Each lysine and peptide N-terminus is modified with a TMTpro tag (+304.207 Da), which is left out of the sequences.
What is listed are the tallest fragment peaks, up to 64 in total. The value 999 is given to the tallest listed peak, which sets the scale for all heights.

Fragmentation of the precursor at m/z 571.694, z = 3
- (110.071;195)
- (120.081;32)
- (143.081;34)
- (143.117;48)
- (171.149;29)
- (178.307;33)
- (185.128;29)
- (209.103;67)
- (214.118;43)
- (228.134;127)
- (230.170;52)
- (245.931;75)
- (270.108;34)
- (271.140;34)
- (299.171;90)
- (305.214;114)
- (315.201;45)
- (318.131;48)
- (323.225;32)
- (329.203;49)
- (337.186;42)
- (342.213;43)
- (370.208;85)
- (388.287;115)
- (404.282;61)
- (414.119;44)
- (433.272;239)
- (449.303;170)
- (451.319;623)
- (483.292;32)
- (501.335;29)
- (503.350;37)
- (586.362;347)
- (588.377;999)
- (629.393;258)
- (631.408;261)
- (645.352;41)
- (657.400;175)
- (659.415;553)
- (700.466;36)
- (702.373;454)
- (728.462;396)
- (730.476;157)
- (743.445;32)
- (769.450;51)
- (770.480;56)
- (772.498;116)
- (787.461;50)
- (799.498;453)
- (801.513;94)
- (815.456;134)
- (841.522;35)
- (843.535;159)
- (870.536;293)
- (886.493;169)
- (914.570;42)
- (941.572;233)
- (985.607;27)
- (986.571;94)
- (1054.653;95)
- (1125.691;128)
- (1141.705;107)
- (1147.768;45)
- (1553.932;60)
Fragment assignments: 110.07 imm(H), 228.13 int. VAG, 299.17 int. AGVA, 305.21 intact tag, 404.28 b_1, 451.32 y_1, 483.29 y_7-H2O++, 503.35 b_2, 588.38 y_2, 631.41 b_4, 730.48 b_5, 801.51 b_6, 1125.69 b_10
Putative IDs:
1. VVAGVAT[-18.0106]ALGHK [0.85]
Modified residues: dehydration on T7 | Formula: C66[13C]14H135N17[15N]4O19 | Calculated mass: 1712.0594 Da | Source protein: Beta-globin (Hbbt1, A8DUP7) | Location: 134-145

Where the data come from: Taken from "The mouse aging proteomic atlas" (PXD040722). Organism(s): Mus musculus. Conditions of this sample: strain: C57BL/6J; genotype: wild type; mixed in run: ages 6, 15, 24 and 30 months. Digestion enzyme: trypsin. The data come from Orbitrap Fusion Lumos.